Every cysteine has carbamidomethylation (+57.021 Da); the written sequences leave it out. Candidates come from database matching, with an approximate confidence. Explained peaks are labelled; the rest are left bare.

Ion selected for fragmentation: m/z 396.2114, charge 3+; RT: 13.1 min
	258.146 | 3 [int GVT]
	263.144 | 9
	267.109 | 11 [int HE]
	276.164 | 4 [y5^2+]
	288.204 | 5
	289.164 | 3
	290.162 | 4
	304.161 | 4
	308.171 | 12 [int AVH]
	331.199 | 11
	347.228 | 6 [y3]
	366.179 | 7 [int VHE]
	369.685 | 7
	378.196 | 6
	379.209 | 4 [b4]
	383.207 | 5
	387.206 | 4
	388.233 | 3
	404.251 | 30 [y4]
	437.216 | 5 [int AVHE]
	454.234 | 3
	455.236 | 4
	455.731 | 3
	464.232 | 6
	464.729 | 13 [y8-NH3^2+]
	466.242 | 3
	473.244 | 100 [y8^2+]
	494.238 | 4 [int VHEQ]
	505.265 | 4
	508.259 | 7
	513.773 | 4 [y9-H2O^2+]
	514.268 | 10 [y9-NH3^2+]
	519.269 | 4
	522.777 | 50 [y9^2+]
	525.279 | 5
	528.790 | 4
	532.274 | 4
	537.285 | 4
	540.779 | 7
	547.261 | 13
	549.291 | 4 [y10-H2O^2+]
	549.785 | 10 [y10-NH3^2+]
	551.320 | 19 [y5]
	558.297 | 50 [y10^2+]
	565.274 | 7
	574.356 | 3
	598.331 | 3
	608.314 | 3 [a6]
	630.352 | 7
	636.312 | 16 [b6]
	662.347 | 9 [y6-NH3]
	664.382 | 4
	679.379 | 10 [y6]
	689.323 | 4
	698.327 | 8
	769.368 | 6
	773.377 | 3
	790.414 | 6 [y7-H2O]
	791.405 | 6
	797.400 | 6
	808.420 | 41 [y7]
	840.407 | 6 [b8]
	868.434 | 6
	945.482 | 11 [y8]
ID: AAVHEQFGVTK, 99%
Modifications: none | Matched intensity: 70% | Bond coverage: 8 of 10 | Protein: Peptidase, U32 family (MXAN_5839, Q1D047) | Location: 854-864 | Order not fixed by the main ion series: V9-K11

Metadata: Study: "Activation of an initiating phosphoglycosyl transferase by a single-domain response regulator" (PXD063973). The sample under study is from Myxococcus xanthus DK 1622. The digesting enzyme was trypsin. Instrument and fragmentation method: Orbitrap Exploris 480, HCD.